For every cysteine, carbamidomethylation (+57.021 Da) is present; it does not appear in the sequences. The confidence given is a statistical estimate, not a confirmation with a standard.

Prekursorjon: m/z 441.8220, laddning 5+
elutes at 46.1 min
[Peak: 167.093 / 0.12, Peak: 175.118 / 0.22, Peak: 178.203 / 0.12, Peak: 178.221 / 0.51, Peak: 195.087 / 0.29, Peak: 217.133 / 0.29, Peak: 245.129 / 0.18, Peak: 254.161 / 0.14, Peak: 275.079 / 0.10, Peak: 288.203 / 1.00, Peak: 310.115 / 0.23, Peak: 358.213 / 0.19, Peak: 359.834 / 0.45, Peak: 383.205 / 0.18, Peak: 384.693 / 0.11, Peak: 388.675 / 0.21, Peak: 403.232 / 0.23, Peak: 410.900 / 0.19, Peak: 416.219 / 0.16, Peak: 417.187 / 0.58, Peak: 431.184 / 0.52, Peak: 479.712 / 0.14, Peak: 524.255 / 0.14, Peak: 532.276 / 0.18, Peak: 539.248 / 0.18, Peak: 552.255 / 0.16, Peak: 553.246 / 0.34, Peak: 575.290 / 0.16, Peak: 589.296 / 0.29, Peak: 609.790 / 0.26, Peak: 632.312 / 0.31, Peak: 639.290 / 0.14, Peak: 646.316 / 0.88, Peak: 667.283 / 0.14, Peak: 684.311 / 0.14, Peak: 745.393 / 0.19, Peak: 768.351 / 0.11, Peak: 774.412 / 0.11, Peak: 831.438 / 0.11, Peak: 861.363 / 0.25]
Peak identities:
| m/z | ion |
|---|---|
| 175.118 | y1 |
| 288.203 | y2 |
| 403.232 | y3 |
| 532.276 | y4 |
| 589.296 | y5 |
| 646.316 | y6 |
| 195.087 | b2 |
| 310.115 | b3 |
| 861.363 | b7 |
| 431.184 | b7^2 |
| 479.712 | b8^2 |
| 553.246 | b9^2 |
| 609.790 | b10^2 |
| 167.093 | a2 |
| 217.133 | int. PF-CO |
| 245.129 | int. PF |
| 358.213 | int. PFL |
| 552.255 | int. EREH |
Call: GHDEREHPFLVK(gg)GGEDLR (confidence 99%)
PTMs: a diglycine remnant of ubiquitin on K12
Molecular formula: C94H145N31O31
Theoretical neutral mass: 2204.0723 Da
Precursor mass error: +0.6 ppm
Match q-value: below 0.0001
Source protein: DNA-dependent protein kinase catalytic subunit (PRKDC, P78527)
Location: 3742-3759
Measured neutral mass: 2204.074 Da
Order not shown by the fragments: G1-H2, E4-H7, V11-K12

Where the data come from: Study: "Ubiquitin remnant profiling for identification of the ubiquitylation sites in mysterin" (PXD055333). The sample derives from Homo sapiens. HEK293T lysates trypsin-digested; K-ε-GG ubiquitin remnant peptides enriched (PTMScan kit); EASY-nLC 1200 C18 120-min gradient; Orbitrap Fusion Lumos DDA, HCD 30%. Conditions of this sample: strain: HEK293T; material: cells; genotype: mysterin ATPase mutant (K2426A/K2775A) overexpression; extract: K-ε-GG ubiquitin remnant peptide enrichment. Proteins were proteolysed with trypsin. The instrument was Orbitrap Fusion Lumos, and the fragmentation method was HCD.